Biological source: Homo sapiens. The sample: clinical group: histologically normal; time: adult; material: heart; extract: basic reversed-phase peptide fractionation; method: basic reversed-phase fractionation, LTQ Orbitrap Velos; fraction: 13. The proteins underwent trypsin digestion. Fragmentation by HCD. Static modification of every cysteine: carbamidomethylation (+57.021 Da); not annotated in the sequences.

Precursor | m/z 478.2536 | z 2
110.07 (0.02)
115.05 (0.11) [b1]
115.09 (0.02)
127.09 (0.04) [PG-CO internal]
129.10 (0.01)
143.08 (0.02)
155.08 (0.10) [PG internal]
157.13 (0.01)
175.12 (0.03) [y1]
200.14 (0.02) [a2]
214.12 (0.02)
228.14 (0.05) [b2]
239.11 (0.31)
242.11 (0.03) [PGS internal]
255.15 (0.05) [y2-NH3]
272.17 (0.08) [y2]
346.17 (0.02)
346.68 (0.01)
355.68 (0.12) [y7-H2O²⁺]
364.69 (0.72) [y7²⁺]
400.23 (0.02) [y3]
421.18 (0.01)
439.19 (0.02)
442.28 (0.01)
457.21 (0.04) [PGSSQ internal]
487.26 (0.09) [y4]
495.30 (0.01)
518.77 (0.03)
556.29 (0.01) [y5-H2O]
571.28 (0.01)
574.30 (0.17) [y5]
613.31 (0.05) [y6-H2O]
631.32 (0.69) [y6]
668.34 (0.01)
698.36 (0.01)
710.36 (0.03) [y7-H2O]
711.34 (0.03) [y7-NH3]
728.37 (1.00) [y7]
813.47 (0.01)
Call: (carb)-ALPGSSQPR
Est. probability: 99%
Elemental formula: C39H66N14O14
Calculated mass: 954.4883 Da
Error: +4.6 ppm
Share of listed intensity explained: 86%
Cleavages seen: 8 of 8
Organism: Homo sapiens